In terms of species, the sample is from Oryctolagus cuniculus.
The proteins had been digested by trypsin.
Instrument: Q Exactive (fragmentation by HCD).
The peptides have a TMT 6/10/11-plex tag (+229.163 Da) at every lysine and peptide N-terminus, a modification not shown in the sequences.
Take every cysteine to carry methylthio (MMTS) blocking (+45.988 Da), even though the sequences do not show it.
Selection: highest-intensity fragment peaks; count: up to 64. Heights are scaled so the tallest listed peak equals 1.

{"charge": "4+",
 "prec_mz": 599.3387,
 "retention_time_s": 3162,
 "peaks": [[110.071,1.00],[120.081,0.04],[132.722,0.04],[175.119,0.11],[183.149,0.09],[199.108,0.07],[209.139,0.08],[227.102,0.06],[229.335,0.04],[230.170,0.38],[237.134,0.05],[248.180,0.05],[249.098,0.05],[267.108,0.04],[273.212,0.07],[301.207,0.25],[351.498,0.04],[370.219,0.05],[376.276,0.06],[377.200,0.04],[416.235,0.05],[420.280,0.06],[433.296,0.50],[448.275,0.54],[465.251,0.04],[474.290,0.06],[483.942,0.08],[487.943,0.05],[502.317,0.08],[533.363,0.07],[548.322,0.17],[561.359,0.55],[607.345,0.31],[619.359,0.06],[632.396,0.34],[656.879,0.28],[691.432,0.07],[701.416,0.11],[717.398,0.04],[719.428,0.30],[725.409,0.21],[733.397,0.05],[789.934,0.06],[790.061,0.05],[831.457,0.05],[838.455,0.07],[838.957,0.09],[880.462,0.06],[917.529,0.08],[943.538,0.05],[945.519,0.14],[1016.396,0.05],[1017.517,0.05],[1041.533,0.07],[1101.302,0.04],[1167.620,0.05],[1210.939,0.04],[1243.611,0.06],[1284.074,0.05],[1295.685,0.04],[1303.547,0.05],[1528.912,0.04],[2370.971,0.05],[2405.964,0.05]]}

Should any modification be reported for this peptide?
Yes, it bears deamidation on N16.

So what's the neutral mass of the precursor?
It is 2393.326 Da, since (m/z − 1.00728) × 4 gives that value.

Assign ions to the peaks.
imm. H (110.071) | imm. F (120.081) | int PE-CO (199.108) | int HV-CO (209.139) | int PE (227.102) | whole tag (230.170) | int HV (237.134) | int EH-H2O (249.098) | int EH (267.108) | a1 (273.212) | b1 (301.207) | int VNR (370.219) | y1 (376.276) | a2 (420.280) | y2 (433.296) | b2 (448.275) | y11+++ (483.942) | a3 (533.363) | y3 (548.322) | b3 (561.359) | y9++ (607.345) | y4 (619.359) | b4 (632.396) | y10++ (656.879) | a5 (691.432) | b5-H2O (701.416) | b11-H2O++ (717.398) | b5 (719.428) | y11++ (725.409) | y5 (733.397) | y12++ (789.934) | y13++ (838.455) | y13++ isotope (838.957) | a7 (917.529) | y7 (943.538) | b7 (945.519) | b10 (1295.685)

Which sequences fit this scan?
AFLASPEHVNRPINAN[+0.9840]GK (confident)

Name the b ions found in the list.
b1, b2, b3, b4, b5, b7 and b10.

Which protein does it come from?
glutathione transferase (GSTP1, G1U9R0), residues 418 to 435.

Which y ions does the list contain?
y1, y2, y3, y4, y5, y7, y9, y10, y11, y12 and y13.